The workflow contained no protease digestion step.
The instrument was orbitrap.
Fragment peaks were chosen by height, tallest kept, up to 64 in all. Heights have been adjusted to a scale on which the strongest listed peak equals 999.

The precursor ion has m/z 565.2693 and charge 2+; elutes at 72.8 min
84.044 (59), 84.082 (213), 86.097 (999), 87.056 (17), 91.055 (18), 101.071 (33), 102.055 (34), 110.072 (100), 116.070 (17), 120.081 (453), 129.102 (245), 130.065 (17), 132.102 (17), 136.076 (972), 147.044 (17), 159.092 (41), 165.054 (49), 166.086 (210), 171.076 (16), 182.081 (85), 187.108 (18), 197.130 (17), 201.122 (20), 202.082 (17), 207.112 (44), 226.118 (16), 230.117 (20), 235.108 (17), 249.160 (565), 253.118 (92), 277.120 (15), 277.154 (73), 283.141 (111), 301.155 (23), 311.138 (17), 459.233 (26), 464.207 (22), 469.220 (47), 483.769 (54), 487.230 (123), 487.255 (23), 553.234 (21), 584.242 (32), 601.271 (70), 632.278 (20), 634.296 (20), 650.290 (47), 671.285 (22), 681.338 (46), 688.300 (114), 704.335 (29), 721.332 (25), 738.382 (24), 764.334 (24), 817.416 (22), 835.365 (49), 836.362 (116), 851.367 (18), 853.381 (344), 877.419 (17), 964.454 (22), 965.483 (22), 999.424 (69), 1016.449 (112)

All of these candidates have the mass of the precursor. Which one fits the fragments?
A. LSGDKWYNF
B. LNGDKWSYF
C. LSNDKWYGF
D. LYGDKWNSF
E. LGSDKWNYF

LYGDKWNSF, labeled D. Match counts for b and y ions: 4 for A, 3 for B, 4 for C, 9 for D and 3 for E.

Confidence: secure, 99%
Annotated peaks: imm(L/I) at 86.10, imm(Y) at 136.08, a2 at 249.16, imm(F) at 120.08, y7 at 853.38, imm(K-NH3) at 84.08, y1 at 166.09, int. GDKW at 487.23, y7-NH3 at 836.36, y8 at 1016.45, y2 at 253.12, b2 at 277.15, y8-NH3 at 999.42, y7-H2O at 835.37, y5 at 681.34, imm(W) at 159.09, b8 at 964.45, y4 at 553.23, imm(N) at 87.06, b7 at 877.42, int. NS at 202.08, y2-H2O at 235.11